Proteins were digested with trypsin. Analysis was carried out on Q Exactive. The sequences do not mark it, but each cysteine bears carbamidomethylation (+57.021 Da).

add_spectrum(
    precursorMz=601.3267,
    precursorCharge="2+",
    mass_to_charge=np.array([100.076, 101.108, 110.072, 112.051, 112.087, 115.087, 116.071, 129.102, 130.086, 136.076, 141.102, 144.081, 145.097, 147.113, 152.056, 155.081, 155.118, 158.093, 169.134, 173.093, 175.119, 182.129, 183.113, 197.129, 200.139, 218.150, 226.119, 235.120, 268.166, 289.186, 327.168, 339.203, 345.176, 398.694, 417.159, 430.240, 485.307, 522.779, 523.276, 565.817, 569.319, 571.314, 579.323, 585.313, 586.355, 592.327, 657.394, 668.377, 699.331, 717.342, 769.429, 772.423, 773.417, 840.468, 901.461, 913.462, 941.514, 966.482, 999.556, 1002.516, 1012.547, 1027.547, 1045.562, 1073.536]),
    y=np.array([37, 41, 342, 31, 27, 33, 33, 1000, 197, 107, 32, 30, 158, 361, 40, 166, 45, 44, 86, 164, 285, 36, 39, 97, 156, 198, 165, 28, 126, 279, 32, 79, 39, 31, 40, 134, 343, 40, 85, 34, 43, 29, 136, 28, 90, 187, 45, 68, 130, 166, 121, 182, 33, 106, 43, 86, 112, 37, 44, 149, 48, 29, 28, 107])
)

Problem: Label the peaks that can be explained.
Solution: a1 (101.108) | y1-H2O (129.102) | y1-NH3 (130.086) | internal AT-CO (145.097) | y1 (147.113) | internal AT-H2O (155.081) | internal PV-CO (169.134) | internal AT (173.093) | b2-H2O (182.129) | b2-NH3 (183.113) | internal PV (197.129) | b2 (200.139) | y2 (218.150) | internal PVA (268.166) | y3 (289.186) | internal PVAA (339.203) | b8-H2O++ (398.694) | internal ATED (417.159) | y5 (485.307) | y6 (586.355) | precursor-H2O++ (592.327) | y7 (657.394) | b7-H2O (699.331) | b7 (717.342) | y8 (772.423) | y9 (901.461) | b9 (913.462) | b10-H2O (966.482) | y10 (1002.516) | y11 (1073.536)

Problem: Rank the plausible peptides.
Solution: KATEDATPVAAK (0.99)

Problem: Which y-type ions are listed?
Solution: y1, y2, y3, y5, y6, y7, y8, y9, y10 and y11.

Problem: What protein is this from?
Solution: RRM domain-containing protein (NCU08518, Q7SBX5), residues 38 to 49.